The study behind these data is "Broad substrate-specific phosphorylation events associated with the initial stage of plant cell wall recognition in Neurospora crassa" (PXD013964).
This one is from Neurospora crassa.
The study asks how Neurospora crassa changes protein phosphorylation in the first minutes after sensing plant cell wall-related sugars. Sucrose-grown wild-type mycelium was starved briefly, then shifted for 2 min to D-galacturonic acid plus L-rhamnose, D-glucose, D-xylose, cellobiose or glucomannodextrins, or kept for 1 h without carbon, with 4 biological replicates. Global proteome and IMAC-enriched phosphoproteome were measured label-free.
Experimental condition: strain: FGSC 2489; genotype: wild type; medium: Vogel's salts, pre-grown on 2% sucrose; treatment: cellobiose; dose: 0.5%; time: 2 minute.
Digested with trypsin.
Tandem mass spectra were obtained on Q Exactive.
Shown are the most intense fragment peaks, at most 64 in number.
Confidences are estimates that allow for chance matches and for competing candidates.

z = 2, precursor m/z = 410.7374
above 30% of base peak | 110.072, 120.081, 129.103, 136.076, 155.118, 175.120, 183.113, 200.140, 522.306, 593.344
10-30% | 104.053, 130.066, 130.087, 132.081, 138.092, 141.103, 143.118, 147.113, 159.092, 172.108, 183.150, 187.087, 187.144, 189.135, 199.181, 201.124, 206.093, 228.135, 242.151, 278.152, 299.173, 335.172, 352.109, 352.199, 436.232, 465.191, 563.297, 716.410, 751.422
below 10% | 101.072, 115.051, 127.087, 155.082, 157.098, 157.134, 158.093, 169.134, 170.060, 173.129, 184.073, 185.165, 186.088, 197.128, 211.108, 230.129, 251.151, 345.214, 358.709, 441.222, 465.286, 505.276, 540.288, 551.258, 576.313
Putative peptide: NLAGLYR[+14.0157]
Match probability: 0.80
Alternative assignments: something else (0.20)
Precursor neutral mass: 819.460 Da
Fragment assignments: 189.135 [y1], 352.199 [y2], 465.286 [y3], 522.306 [y4], 593.344 [y5], 228.135 [b2], 299.173 [b3], 172.108 [y1-NH3], 335.172 [y2-NH3], 505.276 [y4-NH3], 576.313 [y5-NH3], 211.108 [b2-NH3], 200.140 [a2], 242.151 [int. LAG], 136.076 [imm(Y)]